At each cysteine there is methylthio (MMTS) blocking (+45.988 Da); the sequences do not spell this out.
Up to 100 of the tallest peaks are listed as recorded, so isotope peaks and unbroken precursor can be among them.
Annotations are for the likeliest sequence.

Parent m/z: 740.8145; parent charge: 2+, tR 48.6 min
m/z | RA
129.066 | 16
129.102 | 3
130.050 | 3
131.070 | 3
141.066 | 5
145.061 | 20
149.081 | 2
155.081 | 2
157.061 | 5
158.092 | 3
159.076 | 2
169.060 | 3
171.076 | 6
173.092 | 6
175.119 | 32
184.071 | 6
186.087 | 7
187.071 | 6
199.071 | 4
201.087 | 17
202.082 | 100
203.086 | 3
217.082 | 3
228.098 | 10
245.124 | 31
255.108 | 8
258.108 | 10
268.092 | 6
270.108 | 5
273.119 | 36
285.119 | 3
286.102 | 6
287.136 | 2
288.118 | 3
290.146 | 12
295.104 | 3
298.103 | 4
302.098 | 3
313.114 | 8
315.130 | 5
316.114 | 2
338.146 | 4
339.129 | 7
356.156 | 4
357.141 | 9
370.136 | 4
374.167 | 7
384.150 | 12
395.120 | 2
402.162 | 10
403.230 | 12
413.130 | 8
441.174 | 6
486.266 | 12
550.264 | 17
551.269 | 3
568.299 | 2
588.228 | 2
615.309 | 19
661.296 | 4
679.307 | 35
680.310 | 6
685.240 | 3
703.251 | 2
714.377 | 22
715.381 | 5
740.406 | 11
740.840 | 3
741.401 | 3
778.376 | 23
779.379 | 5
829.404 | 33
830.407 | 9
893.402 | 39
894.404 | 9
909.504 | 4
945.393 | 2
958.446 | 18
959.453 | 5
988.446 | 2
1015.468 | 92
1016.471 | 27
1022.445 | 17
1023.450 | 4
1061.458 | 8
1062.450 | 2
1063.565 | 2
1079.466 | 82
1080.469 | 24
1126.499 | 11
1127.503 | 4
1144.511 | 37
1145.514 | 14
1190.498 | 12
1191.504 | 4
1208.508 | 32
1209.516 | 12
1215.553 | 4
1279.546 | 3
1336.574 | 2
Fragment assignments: internal-GA (129.066); b2 (145.061); y1-NH3 (158.092); internal-EG-CO (159.076); internal-EG-H2O (169.060); internal-AE-CO (173.092); y1 (175.119); b3-H2O (184.071); internal-GGA (186.087); internal-EG (187.071); internal-AE (201.087); b3 (202.082); b3 13C (203.086); a4 (245.124); b4-H2O (255.108); internal-GAE (258.108); b4 (273.119); y2 (290.146); internal-EGE-H2O (298.103); internal-GED (302.098); internal-GGAE (315.130); internal-EGE (316.114); a5 (374.167); b5-H2O (384.150); b5 (402.162); y3 (403.230); b6-H2O (441.174); y4-CH4SO (486.266); y4 (550.264); y4 13C (551.269); b7 (588.228); y5-CH4SO (615.309); y5-H2O (661.296); y5 (679.307); y5 13C (680.310); b8-H2O (685.240); b8 (703.251); y6-CH4SO (714.377); y6-CH4SO 13C (715.381); y6 (778.376); y6 13C (779.379); y7-CH4SO (829.404); y7-CH4SO 13C (830.407); y7 (893.402); y7 13C (894.404); y8-CH4SO (958.446); y8-CH4SO 13C (959.453); y9-CH4SO (1015.468); y9-CH4SO 13C (1016.471); y8 (1022.445); y8 13C (1023.450); y9-H2O (1061.458); y9 (1079.466); y9 13C (1080.469); y10-CH4SO (1144.511); y10-CH4SO 13C (1145.514); y10-H2O (1190.498); y10-H2O 13C (1191.504); y10 (1208.508); y10 13C (1209.516); y11-CH4SO (1215.553); y11 (1279.546); y12 (1336.574)
Sequence: SGGAEGEDVEM[Oxidation]LDR
Chance of being right: 99%
Modifications: oxidation on M11
Elemental formula: C57H93N17O27S
Mass error: -0.2 ppm
Cleavages seen: 12 of 13
Observed mass: 1479.614 Da

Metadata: Material from Marchantia polymorpha was analysed. Proteins were subjected to digestion with trypsin. MS instrument: Orbitrap Exploris 480 | fragmentation: HCD.